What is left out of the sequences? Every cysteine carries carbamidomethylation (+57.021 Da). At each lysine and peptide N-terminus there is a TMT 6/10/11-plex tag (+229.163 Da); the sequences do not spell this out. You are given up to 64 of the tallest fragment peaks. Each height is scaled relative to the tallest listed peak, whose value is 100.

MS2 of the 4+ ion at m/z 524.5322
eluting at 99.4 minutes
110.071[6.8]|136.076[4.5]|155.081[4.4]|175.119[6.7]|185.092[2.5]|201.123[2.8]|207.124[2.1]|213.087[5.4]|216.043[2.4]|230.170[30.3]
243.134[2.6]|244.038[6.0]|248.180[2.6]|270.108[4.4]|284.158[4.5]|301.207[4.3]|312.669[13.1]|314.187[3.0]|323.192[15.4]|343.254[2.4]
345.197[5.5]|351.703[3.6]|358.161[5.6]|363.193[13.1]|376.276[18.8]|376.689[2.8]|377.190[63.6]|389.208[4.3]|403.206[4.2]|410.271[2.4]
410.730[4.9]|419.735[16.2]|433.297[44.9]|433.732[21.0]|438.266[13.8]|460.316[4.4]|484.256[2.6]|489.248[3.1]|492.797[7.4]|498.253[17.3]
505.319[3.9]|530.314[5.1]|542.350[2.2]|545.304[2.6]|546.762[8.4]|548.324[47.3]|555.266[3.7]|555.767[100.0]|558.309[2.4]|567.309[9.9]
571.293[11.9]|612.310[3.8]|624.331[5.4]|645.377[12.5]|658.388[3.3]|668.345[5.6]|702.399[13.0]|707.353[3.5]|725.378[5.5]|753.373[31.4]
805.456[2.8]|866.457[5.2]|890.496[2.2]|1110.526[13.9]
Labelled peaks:
| m/z | ion |
|---|---|
| 555.767 | b8^2+ |
| 377.190 | b5^2+ |
| 548.324 | y3 |
| 433.297 | y2 |
| 753.373 | b5 |
| 230.170 | tag ion |
| 433.732 | b6^2+ |
| 376.276 | y1 |
| 498.253 | b7^2+ |
| 323.192 | y4^2+ |
| 1110.526 | b8 |
| 438.266 | b2 |
| 312.669 | b4^2+ |
| 702.399 | y5 |
| 645.377 | y4 |
| 567.309 | b3 |
| 546.762 | b8-H2O^2+ |
| 110.071 | imm H |
| 358.161 | internal-IED |
| 725.378 | a5 |
| 213.087 | internal-PD |
| 624.331 | b4 |
| 866.457 | b6 |
| 530.314 | y3-H2O |
| 284.158 | b3^2+ |
| 270.108 | internal-GPD |
| 155.081 | internal-GP |
| 301.207 | b1 |
| 612.310 | b9^2+ |
| 351.703 | y5^2+ |
| 489.248 | b7-H2O^2+ |
| 314.187 | y4-H2O^2+ |
| 243.134 | internal-EI |
| 185.092 | internal-PD-CO |
| 410.271 | a2 |
Leading candidate: AHEGEIEDLAVGPDGK, 99%
Modified residues: only the fixed ones
Molecular formula: C85[13C]8H149N21[15N]2O31
Share of listed intensity explained: 80%
Cleavages seen: 14 of 15
Neutral mass: 2094.100 Da
Stretches of unproven order: A10-V11

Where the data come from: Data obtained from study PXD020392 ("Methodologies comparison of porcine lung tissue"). The biological material was derived from Sus scrofa domesticus. Recorded for this sample: material: lung tissue; tmt mix: control and hydrogen sulfide inhalation lung samples; fraction: fraction 4. Protease: trypsin. For these measurements the instrument was Orbitrap Fusion Lumos and fragmentation was done by HCD.